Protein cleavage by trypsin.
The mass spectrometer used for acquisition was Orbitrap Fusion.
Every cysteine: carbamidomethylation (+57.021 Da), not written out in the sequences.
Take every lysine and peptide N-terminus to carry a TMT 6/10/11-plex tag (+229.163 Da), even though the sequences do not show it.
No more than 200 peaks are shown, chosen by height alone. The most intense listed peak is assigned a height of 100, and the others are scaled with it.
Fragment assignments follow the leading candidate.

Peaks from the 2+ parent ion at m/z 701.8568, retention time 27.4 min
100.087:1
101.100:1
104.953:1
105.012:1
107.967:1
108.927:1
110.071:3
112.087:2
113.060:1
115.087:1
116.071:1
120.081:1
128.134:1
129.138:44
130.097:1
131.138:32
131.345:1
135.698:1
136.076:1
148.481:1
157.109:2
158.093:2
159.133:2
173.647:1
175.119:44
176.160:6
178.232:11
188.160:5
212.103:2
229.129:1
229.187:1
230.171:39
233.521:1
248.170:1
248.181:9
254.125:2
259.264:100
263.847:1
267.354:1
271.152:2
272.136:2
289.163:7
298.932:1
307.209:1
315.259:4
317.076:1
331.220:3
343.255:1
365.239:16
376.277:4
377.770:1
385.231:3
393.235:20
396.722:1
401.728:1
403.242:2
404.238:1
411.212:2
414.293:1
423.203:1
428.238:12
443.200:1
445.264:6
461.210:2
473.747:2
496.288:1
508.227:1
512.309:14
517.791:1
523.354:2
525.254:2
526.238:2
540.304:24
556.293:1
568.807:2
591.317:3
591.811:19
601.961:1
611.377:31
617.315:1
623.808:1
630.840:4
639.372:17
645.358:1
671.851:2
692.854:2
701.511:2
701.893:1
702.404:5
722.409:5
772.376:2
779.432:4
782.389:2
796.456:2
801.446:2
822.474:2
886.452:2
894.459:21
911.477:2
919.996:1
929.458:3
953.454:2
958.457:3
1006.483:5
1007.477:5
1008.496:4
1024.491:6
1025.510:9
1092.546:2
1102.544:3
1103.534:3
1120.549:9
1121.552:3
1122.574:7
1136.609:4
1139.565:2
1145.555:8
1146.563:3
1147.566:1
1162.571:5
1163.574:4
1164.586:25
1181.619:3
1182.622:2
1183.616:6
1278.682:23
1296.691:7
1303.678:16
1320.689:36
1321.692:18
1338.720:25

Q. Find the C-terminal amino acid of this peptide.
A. Arginine, written R.

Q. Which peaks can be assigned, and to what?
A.
175.119: y1+ +R
331.220: y2+ +R
445.264: y3+ +N
617.315: y5+ +GD
393.235: b1+ +Y
540.304: b2+ +F
639.372: b3+ +V
958.457: b6+ +M(ox)GD
157.109: y1-H2O+
158.093: y1-NH3+
428.238: y3-NH3+
272.136: y4-NH3++
423.203: y7-H2O++
722.409: b4-CH4SO+
779.432: b5-CH4SO+
894.459: b6-CH4SO+
1008.496: b7-CH4SO+
365.239: a1+
512.309: a2+
611.377: a3+
692.854: parent-H2O++
443.200: internal-GDNR
112.087: immonium R-NH3
120.081: immonium F
136.076: immonium Y
230.171: intact tag
128.134: reporter
129.138: reporter
131.138: reporter

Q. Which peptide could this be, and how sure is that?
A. YFVM(ox)GDNRR
Probability correct: 99%
Other possibilities: none in contention